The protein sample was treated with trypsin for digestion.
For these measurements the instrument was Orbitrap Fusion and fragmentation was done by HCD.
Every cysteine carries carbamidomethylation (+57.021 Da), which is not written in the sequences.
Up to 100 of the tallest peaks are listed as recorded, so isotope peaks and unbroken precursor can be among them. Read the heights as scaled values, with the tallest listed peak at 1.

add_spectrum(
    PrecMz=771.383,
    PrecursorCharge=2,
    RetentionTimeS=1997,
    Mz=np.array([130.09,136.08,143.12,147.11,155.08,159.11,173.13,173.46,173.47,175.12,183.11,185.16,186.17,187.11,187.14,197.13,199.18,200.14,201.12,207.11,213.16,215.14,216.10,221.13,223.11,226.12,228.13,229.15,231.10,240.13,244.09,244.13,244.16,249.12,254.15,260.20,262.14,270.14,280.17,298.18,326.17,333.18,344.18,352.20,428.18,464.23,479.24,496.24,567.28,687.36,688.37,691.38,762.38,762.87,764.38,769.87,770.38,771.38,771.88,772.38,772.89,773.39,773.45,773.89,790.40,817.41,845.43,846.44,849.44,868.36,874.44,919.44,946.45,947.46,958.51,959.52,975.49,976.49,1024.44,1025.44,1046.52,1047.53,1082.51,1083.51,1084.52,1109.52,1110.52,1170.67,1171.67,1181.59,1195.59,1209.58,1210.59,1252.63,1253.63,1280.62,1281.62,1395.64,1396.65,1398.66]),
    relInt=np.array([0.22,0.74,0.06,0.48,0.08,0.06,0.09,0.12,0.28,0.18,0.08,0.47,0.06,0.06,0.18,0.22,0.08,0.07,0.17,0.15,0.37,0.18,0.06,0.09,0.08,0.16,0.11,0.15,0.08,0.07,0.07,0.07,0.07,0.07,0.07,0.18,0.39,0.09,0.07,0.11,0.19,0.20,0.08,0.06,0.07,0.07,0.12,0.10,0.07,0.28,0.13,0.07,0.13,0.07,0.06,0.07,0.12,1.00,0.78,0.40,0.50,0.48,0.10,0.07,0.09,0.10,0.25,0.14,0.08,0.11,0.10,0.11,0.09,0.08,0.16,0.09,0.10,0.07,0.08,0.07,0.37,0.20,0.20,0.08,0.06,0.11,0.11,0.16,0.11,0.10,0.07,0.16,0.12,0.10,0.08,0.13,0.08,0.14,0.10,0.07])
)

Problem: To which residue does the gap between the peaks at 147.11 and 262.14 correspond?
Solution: The observed gap, 115.03, agrees with the residue mass of aspartate (D), 115.03.

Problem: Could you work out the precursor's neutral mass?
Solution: Result 1540.751 Da; calc: (m/z − 1.00728) × 2.

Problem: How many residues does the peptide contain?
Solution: The peptide has 14 residues.

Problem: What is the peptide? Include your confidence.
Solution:
1. RPGFSESLTAYADK - 99%

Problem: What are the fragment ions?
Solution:
| m/z | ion |
|---|---|
| 130.09 | y1-NH3 |
| 136.08 | imm(Y) |
| 147.11 | y1 |
| 244.13 | y2-H2O |
| 262.14 | y2 |
| 333.18 | y3 |
| 479.24 | b9-H2O^2 |
| 496.24 | y4 |
| 567.28 | y5 |
| 762.38 | prec-H2O^2 |
| 762.87 | prec-H2O^2 isotope |
| 764.38 | y7-NH3 |
| 771.38 | prec^2 |
| 771.88 | prec^2 isotope |
| 772.38 | prec^2 2nd isotope |
| 772.89 | prec^2 3rd isotope |
| 846.44 | a8 |
| 874.44 | b8 |
| 975.49 | b9 |
| 976.49 | b9 isotope |
| 1046.52 | b10 |
| 1047.53 | b10 isotope |
| 1181.59 | a11 |
| 1209.58 | b11 |
| 1210.59 | b11 isotope |
| 1252.63 | a12 |
| 1253.63 | a12 isotope |
| 1280.62 | b12 |
| 1281.62 | b12 isotope |
| 1395.64 | b13 |
| 1396.65 | b13 isotope |

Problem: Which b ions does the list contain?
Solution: b8, b9, b10, b11, b12 and b13.

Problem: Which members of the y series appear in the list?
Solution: y1, y2, y3, y4 and y5.

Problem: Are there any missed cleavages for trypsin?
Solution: None were missed.

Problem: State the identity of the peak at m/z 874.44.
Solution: The ion observed at m/z 874.44 is b8. It represents the first 8 residues (RPGFSESL), charge 1+.